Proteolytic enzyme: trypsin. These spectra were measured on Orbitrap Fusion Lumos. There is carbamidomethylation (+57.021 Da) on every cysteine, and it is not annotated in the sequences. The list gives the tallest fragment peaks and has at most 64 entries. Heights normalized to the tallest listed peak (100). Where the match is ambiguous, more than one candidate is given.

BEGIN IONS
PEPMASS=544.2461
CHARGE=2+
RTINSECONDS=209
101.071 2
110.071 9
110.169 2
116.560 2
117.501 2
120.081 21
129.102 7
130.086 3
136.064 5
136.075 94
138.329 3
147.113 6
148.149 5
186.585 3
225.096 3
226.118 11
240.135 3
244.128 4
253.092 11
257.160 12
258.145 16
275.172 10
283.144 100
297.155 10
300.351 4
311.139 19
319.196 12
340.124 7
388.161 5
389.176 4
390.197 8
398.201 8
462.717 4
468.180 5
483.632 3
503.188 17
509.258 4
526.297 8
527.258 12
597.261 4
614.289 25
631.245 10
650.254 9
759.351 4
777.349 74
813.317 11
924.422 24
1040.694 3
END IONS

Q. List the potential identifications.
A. YFYSHDQK
Assignment confidence: 99%

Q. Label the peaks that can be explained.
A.
283.14: a2
136.08: imm. Y
777.35: y6
614.29: y5
924.42: y7
120.08: imm. F
311.14: b2
503.19: int. YSHD
258.15: y2-NH3
527.26: y4
257.16: y2-H2O
813.32: b6
253.09: int. HD
275.17: y2
110.07: imm. H
390.20: y3
340.12: int. SHD
129.10: y1-H2O
147.11: y1
388.16: int. YSH
468.18: int. SHDQ
759.35: y6-H2O
462.72: y7++
389.18: y6++
597.26: y5-NH3
225.10: int. SH
130.09: y1-NH3
101.07: imm. Q

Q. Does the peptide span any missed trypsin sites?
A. Zero missed sites.

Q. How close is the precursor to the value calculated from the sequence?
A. Calc. m/z 544.2458, error +0.5 ppm.